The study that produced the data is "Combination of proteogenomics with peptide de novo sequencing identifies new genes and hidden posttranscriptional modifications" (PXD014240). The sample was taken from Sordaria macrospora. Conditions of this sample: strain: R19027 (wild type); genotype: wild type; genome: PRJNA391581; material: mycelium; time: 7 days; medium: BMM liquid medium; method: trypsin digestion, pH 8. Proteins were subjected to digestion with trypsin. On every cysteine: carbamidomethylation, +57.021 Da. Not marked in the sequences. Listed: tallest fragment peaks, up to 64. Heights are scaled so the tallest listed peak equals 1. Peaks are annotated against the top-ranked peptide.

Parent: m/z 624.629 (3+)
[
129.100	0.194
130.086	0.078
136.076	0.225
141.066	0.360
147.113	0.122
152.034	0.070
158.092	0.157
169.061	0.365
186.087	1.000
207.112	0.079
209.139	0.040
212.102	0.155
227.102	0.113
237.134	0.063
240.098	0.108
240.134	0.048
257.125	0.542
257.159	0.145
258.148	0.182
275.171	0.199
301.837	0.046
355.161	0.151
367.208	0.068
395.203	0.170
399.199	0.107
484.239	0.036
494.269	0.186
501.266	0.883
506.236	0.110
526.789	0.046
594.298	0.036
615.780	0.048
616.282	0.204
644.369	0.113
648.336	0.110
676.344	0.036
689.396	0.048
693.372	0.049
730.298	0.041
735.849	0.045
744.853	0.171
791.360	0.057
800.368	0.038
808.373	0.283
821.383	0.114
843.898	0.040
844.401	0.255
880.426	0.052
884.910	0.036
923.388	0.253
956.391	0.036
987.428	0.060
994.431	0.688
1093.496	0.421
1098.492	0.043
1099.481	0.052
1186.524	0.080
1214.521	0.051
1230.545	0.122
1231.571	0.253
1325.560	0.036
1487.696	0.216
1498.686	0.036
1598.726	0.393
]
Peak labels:
130.086	y1-NH3
147.113	y1
158.092	a2
169.061	b2-NH3
186.087	b2
209.139	internal HV-CO
227.102	internal PE
237.134	internal HV
240.098	b3-NH3
257.125	b3
257.159	y2-H2O
258.148	y2-NH3
275.171	y2
355.161	internal PEQ
395.203	internal GSIH
484.239	y4-NH3
501.266	y4
615.780	y10^2
648.336	y5
808.373	y6
843.898	y15^2
923.388	y7
994.431	y8
1093.496	y9
1230.545	y10
1487.696	y13
1598.726	y14-NH3
Shortlist:
1. ANAQGSIHVADCFPEQK, probability 99%
Mods: only the fixed ones
Monoisotopic mass: 1870.8632 Da
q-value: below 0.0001
Species: Sordaria macrospora
Stretches of unproven order: A1-N2, G5-I7, P14-E15